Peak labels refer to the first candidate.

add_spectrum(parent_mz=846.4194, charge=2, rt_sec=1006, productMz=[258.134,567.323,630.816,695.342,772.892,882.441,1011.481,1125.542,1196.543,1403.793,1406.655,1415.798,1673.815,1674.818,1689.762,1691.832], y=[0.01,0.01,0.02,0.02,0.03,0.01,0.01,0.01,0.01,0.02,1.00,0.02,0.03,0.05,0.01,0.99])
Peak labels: y10 = 1196.543; y12 +PI = 1406.655; b5 = 567.323; b13²⁺ = 772.892; y12-NH3²⁺ = 695.342; precursor = 1691.832
Assignment: WVPIADQKTQFTEE - fairly high
Mods: none | Molecular formula: C77H114N18O25 | Monoisotopic mass: 1690.8203 Da | Precursor mass error: +2.4 ppm | Matched intensity: 91% | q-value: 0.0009 | Species: Caenorhabditis elegans | Order not fixed by the main ion series: W1-V2, P3-I4, D6-E13

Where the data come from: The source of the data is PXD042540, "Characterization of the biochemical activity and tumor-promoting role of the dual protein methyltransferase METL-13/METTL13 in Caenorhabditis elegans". The sample under study is from Caenorhabditis elegans. Cleavage enzyme: Glu-C.